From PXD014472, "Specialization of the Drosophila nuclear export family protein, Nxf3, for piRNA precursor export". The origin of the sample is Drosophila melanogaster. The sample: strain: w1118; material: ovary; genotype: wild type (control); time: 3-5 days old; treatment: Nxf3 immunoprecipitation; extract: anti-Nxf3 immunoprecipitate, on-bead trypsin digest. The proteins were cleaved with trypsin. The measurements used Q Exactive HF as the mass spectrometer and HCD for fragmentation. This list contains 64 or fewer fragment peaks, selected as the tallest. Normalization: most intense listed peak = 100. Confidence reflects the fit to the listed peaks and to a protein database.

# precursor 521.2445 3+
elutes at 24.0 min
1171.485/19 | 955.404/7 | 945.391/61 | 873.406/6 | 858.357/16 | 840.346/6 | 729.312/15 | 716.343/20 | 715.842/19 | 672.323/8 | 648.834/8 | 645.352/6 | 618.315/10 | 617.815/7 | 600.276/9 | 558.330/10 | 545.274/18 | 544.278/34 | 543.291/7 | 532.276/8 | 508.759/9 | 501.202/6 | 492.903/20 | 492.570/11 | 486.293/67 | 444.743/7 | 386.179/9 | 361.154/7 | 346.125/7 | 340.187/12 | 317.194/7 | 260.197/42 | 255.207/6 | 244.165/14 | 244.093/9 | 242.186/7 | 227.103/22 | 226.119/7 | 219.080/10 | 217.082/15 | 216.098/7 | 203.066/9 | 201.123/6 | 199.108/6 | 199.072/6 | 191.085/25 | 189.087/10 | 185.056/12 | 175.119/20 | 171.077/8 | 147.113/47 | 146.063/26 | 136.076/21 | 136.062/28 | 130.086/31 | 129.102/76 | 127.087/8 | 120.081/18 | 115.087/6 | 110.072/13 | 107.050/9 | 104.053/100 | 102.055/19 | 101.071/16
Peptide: MSEEVDRNDPELK (confidence 99%)
Mods: none
Molecular formula: C63H104N18O26S
Monoisotopic mass: 1560.7090 Da
Labelled peaks:
imm E	102.055
imm M	104.053
y1-H2O+	129.102
y1-NH3+	130.086
y1+	147.113
a2+	191.085
b2+	219.080
y2-H2O+	242.186
y2+	260.197
int(PEL)	340.187
int(SEE)	346.125
int(DRN)	386.179
y4+	486.293
int(DRND)	501.202
y11++	672.323
y12++	715.842
y12++ isotope	716.343